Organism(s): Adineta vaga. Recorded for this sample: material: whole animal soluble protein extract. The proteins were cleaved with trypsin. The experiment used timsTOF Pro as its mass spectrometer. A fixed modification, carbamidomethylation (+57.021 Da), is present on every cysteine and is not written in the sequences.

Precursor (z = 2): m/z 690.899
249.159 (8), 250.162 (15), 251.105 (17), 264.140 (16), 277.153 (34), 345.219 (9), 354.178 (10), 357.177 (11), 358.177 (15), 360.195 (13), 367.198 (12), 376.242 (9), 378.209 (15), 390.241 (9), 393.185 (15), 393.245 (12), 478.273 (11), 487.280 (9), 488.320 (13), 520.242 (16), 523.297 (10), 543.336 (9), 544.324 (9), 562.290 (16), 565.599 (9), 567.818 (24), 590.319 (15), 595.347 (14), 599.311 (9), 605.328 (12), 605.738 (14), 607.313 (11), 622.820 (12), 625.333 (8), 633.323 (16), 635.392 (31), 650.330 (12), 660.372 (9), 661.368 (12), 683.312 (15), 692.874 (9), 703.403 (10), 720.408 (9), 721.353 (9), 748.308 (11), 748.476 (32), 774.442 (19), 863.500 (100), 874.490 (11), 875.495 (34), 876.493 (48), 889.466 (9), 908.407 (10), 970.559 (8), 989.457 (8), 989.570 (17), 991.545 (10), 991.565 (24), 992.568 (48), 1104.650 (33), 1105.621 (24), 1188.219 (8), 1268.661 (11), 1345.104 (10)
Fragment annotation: 488.32 y(4), 635.39 y(5) +F, 748.48 y(6) +L, 863.50 y(7) +D, 991.57 y(8) +Q, 1104.65 y(9) +L, 277.15 b(2) +LY, 390.24 b(3) +L, 633.32 b(5) +QD, 487.28 y(8)-18(2+), 249.16 a(2), 605.33 a(5), 357.18 int LQD, 520.24 int YLQD
Leading candidate: LYLQDLFLTVR, firm
Theoretical neutral mass: 1379.7813 Da | Share of listed intensity explained: 33% | Cleavages seen: 6 of 10 | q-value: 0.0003